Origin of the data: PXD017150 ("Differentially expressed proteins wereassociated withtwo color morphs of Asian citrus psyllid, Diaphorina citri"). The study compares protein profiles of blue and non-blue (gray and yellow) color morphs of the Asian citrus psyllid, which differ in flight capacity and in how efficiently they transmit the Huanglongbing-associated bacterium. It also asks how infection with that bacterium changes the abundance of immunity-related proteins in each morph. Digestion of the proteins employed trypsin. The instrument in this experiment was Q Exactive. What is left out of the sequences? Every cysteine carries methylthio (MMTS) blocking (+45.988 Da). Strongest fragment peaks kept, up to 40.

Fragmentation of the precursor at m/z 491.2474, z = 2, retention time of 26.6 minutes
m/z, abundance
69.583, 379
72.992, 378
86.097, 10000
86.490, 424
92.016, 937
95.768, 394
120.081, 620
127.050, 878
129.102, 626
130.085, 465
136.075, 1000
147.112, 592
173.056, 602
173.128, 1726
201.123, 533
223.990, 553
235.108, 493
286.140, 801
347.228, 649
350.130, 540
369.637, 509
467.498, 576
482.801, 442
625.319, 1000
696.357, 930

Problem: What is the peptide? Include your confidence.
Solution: GDLAYDSIK, probability 99%

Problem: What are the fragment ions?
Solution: Imm-L/I (86.097) | y1-H2O (129.102) | y1-NH3 (130.085) | Imm-Y (136.075) | y1 (147.112) | b2 (173.056) | SI-CO internal (173.128) | SI internal (201.123) | AY internal (235.108) | b3 (286.140) | y3 (347.228) | y5 (625.319) | y6 (696.357)

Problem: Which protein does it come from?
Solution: Cathepsin L1-like (LOC103517125, A0A1S3DF42), residues 37 to 45.

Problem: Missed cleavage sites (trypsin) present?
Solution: Zero missed sites.